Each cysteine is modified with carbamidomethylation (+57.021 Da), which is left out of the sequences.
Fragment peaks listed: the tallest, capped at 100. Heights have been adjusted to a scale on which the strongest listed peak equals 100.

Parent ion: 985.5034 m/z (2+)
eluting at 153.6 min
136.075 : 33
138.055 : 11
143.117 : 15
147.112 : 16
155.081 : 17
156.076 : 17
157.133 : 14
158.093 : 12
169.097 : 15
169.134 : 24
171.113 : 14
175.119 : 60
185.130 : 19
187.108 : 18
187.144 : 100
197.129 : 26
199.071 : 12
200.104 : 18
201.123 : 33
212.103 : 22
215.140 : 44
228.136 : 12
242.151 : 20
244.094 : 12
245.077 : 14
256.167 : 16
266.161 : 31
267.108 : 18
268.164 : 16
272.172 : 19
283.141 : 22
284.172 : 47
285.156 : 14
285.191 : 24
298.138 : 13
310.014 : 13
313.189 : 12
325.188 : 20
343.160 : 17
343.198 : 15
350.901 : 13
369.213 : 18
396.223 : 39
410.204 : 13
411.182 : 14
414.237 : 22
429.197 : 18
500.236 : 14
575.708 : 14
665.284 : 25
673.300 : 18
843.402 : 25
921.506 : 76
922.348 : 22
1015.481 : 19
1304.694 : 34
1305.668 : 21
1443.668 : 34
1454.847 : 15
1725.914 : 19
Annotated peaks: 147.112 y1+ +K | 284.172 y2+ +H | 673.300 y5+ +MEE | 843.402 y7+ +GL | 1015.481 y9+ +TA | 1443.668 y13+ | 215.140 b2+ +TL | 343.198 b4+ +AG | 414.237 b5+ +A | 266.161 y2-H2O+ | 197.129 b2-H2O+ | 268.164 b3-H2O+ | 325.188 b4-H2O+ | 396.223 b5-H2O+ | 187.144 a2+ | 200.104 int. AGA | 242.151 int. LAG | 256.167 int. ALA | 313.189 int. LAGA | 429.197 int. ADLE
Candidate: TLAGALADLETAGLMEEHK - 0.99
Mods: none
Formula: C84H140N22O30S
Calculated mass: 1968.9826 Da
Intensity explained: 41%
Bonds covered: 9 of 18
Protein: Dynein axonemal heavy chain 7 (CHLRE_05g244250v5, A0A2K3DSC5)
Precursor neutral mass: 1968.992 Da
Order not shown by the fragments: T1-L2, A3-G4, A7-E10, T11-A12, G13-L14, M15-E17

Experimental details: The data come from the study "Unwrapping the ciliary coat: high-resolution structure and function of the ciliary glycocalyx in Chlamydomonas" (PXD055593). Taxon: Chlamydomonas reinhardtii. Experimental condition: strain: M32; genotype: wild type; material: isolated cilia. Proteins were subjected to digestion with trypsin. Note that the data were acquired on Q Exactive HF with HCD fragmentation.